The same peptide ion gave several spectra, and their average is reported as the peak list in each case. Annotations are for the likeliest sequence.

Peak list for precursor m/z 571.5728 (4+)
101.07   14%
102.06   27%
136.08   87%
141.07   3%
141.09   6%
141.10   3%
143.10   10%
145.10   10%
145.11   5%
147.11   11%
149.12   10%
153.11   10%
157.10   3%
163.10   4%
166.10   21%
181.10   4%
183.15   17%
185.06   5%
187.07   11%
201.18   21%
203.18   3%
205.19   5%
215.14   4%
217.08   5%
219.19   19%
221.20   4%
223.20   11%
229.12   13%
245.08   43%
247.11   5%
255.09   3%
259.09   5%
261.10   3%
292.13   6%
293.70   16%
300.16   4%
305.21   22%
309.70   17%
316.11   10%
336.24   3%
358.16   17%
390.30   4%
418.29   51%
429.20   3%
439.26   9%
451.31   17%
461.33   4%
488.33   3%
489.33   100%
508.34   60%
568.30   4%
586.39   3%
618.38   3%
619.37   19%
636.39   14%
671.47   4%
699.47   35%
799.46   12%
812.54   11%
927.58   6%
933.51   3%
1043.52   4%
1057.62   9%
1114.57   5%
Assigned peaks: 451.31 = y1, 508.34 = y2, 636.39 = y3, 799.46 = y4, 1043.52 = y6, 1114.57 = y7, 418.29 = b1, 489.33 = b2, 586.39 = b3, 699.47 = b4, 812.54 = b5, 927.58 = b6, 618.38 = y3-H2O, 619.37 = y3-NH3, 390.30 = a1, 461.33 = a2, 671.47 = a4, 187.07 = int. AD, 217.08 = int. DE-CO, 229.12 = int. LD, 245.08 = int. DE, 292.13 = int. YQ, 300.16 = int. IAD, 316.11 = int. ADE, 358.16 = int. LDE, 439.26 = int. PILD, 568.30 = int. PILDE, 101.07 = imm(Q), 102.06 = imm(E), 136.08 = imm(Y), 305.21 = tag ion
Suggested sequence: [iTRAQ8plex]-IAPILDEIADEYQGK[iTRAQ8plex]
Conf.: 0.99
Theoretical neutral mass: 2282.2619 Da; Explained intensity: 71%; Bonds covered: 12 of 14; Taxon: Escherichia coli; Order taken from the database: E7-I8, D10-E11

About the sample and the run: Organism: Escherichia coli. Fragmentation mode: HCD.